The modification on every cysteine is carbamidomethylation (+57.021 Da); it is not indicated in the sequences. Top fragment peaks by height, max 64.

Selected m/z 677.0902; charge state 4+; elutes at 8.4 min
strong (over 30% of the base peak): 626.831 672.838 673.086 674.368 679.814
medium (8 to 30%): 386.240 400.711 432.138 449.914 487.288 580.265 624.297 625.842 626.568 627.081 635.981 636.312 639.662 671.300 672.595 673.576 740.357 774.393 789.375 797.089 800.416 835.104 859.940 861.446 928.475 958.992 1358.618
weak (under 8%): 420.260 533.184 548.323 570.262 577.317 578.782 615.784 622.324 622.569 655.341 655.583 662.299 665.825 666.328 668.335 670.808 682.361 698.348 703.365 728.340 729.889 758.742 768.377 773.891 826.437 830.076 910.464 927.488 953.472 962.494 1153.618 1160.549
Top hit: SDNDTKKPTGDAQPPPKGAPTDTPAAK, 0.99
Modifications: none | Chemical formula: C114H185N33O43 | Explained intensity: 75% | Stretches of unproven order: S1-D2, G10-D11, P16-K17, G18-A19, T21-D22, P24-A25, A26-K27
Peak annotations: [(386.240, "y4"), (400.711, "y8++"), (420.260, "internal PPPK"), (432.138, "b4"), (449.914, "y14+++"), (487.288, "y5"), (533.184, "b5"), (548.323, "internal PPPKGA"), (577.317, "y12++"), (580.265, "b11++"), (615.784, "b12++"), (625.842, "y13++"), (635.981, "b19+++"), (636.312, "b19+++ isotope"), (639.662, "y20+++"), (668.335, "b20+++"), (670.808, "b13-H2O++"), (671.300, "b13-NH3++"), (672.838, "precursor-NH3++++"), (673.086, "precursor-NH3++++ isotope"), (674.368, "y14++"), (679.814, "b13++"), (682.361, "y21+++"), (703.365, "y7"), (728.340, "b14++"), (729.889, "y15-NH3++"), (740.357, "b22+++"), (758.742, "y23+++"), (789.375, "b7"), (797.089, "y24+++"), (800.416, "y8"), (830.076, "b25+++"), (835.104, "y25+++"), (859.940, "y18++"), (910.464, "y19++"), (928.475, "y10"), (953.472, "b19++"), (958.992, "y20++"), (1153.618, "y12"), (1160.549, "b23++"), (1358.618, "b13")]

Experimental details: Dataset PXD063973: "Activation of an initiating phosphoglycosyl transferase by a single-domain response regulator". The sample was taken from Myxococcus xanthus DK 1622. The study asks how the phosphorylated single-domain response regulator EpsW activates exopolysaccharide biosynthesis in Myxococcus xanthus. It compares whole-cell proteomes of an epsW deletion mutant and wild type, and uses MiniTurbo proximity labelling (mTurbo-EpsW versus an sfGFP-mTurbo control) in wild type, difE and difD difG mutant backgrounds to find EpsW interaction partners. Sample details: strain: DK1622 background; material: cells. Cleaved with trypsin. The spectra come from Orbitrap Exploris 480, and fragmentation was by HCD.